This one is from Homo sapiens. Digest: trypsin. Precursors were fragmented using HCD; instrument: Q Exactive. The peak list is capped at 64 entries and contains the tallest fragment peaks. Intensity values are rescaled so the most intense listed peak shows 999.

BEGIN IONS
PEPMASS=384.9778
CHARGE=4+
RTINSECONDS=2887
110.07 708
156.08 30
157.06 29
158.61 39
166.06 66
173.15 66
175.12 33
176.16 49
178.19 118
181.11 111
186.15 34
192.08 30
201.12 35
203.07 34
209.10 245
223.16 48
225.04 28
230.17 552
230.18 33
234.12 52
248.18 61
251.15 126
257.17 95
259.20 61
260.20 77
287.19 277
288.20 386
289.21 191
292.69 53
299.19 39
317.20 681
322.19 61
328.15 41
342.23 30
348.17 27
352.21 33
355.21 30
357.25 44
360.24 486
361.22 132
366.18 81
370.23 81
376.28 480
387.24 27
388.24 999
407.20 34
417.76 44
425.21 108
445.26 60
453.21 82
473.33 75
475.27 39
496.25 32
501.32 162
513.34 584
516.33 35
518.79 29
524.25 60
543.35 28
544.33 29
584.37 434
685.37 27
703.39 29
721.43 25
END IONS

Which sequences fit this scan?
[+229.1629]-SALSDLHAHK[+229.1629] (prob. 0.99)

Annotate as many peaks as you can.
imm(H)	110.07
HA-CO internal	181.11
LS internal	201.12
SD internal	203.07
HA internal	209.10
LH-CO internal	223.16
intact tag	230.17
LH internal	251.15
y2²⁺	257.17
a1	289.21
y3²⁺	292.69
b1	317.20
LHA internal	322.19
a2	360.24
y4²⁺	361.22
DLH internal	366.18
b2-H2O	370.23
y1	376.28
b2	388.24
y5²⁺	417.76
SDLH internal	453.21
a3	473.33
y6²⁺	475.27
b3	501.32
y2	513.34
y7²⁺	518.79
y3	584.37
b5-H2O	685.37
b5	703.39
y4	721.43

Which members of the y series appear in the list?
y1, y2, y3, y4, y5, y6 and y7.

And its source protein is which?
Hemoglobin subunit alpha (HBA1, P69905), residues 82 to 91.

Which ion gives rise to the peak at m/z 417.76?
Ion y5²⁺ is the peak at m/z 417.76: the last 5 residues (LHAHK), charge 2+.

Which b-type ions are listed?
b1, b2, b3 and b5.